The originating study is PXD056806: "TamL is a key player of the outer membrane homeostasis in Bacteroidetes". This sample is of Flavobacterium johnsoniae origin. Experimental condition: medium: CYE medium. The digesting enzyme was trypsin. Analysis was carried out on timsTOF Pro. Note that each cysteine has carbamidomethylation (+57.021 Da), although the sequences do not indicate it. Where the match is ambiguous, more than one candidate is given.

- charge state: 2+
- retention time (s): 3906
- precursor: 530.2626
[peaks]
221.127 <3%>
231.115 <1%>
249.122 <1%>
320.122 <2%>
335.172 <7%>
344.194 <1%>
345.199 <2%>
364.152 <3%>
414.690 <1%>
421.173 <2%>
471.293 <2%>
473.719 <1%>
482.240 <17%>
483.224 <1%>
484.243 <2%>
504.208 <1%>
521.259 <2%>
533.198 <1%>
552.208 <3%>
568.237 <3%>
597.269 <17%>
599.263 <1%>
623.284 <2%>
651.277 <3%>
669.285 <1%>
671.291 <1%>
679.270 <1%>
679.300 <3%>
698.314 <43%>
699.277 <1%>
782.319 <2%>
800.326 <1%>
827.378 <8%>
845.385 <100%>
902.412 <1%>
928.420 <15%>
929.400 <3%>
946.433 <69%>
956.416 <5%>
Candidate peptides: {"ITFTDFGMK": "99%"}
Calculated mass: 1058.5107 Da | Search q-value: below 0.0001 | From protein: YceI-like domain-containing protein (SAMN05444388_101123, A0A1M5FVS6) | Taxon: Flavobacterium johnsoniae | Order not shown by the fragments: G7-K9
Fragment annotation: internal TF-28 (221.127), internal TF (249.122), internal DFG (320.122), y3 (335.172), b3-18 (344.194), internal TDFG (421.173), y8^2+ (473.719), y4 (482.240), p-18^2+ (521.259), y5 (597.269), y6 (698.314), y7-18 (827.378), y7 (845.385), y8-18 (928.420), y8-17 (929.400), y8 (946.433)